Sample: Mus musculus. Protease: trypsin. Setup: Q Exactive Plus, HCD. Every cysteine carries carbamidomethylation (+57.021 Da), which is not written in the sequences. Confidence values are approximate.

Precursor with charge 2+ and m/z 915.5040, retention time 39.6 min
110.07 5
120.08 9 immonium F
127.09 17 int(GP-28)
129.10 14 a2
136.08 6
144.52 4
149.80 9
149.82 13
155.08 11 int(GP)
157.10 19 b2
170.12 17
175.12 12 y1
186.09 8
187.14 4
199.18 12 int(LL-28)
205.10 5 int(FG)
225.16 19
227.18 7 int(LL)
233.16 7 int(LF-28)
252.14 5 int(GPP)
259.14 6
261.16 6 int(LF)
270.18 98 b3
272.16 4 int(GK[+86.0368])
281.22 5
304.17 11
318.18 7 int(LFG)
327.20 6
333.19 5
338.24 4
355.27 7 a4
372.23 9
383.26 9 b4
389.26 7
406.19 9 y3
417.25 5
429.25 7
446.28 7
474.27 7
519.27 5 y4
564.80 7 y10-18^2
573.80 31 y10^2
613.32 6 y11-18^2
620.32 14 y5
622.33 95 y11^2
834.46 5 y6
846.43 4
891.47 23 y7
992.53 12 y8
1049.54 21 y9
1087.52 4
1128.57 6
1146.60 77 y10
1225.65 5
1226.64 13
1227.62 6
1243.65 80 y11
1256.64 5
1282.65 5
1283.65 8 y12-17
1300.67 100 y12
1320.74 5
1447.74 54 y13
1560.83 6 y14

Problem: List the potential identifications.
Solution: GVLLFGPPGTGK[+86.0368]TLCAR
Confidence in the match: 90%

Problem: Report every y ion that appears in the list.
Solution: y1, y3, y4, y5, y6, y7, y8, y9, y10, y11, y12, y13 and y14.

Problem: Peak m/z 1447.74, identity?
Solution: The signal at m/z 1447.74 is annotated y13: the last 13 residues (FGPPGTGKTLCAR), charge 1+.

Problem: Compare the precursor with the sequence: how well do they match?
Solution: The theoretical m/z is 915.5007, which gives an error of +3.6 ppm.

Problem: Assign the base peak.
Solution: The ion observed at m/z 1300.67 is y12. It represents the last 12 residues (GPPGTGKTLCAR), charge 1+.